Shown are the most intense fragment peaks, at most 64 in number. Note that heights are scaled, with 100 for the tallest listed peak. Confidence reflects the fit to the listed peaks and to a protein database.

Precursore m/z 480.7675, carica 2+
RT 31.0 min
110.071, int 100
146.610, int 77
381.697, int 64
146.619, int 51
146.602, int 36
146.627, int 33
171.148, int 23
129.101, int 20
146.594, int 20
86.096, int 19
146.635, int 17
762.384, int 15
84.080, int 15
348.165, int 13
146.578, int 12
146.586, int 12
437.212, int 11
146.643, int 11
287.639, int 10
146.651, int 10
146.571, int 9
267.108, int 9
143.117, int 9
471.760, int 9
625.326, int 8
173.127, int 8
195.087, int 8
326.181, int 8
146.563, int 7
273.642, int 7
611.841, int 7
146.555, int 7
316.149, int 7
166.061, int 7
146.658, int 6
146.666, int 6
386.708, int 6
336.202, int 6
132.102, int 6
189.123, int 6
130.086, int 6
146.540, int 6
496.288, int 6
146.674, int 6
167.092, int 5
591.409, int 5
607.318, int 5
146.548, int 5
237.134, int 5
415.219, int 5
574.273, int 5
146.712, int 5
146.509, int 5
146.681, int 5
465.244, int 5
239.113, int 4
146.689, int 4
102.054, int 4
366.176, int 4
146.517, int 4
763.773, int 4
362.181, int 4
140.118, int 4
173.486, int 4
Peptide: VVHEIGHGI
Posterior probability: 99%
Modified residues: none | Molecular formula: C43H69N13O12 | Theoretical neutral mass: 959.5189 Da | Mass error: +1.6 ppm | Intensity explained: 39% | Backbone bonds with an ion: 6 of 8 | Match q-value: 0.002 | Protein's organism: Homo sapiens | Observed mass: 959.520 Da | Residues the ladder does not order: I5-G6
Peak identities: {"110.071": "immonium H", "381.697": "y7++", "171.148": "a2", "86.096": "immonium L/I", "762.384": "y7", "348.165": "VHE-H2O internal", "437.212": "HEIG internal", "471.760": "parent-H2O++", "625.326": "y6", "326.181": "y3", "386.708": "b7++", "336.202": "b3", "132.102": "y1", "189.123": "y2", "496.288": "y5", "607.318": "y6-H2O", "415.219": "b8++", "465.244": "b4", "102.054": "immonium E", "366.176": "VHE internal"}

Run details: The sample analysed here came from Homo sapiens. Recorded for this sample: run type: fraction series; strain: SK-N-MC expressing HLA-A*02:01; material: cells; health: Ewing sarcoma; treatment: interferon gamma; dose: 100 IU/mL; time: 24 h; extract: HLA class I peptides (bb7.2 immunoprecipitation); fraction: 4. Keep in mind that nobody digested this sample with a protease before measuring it. Instrument used: Orbitrap Fusion. Fragmentation used: HCD.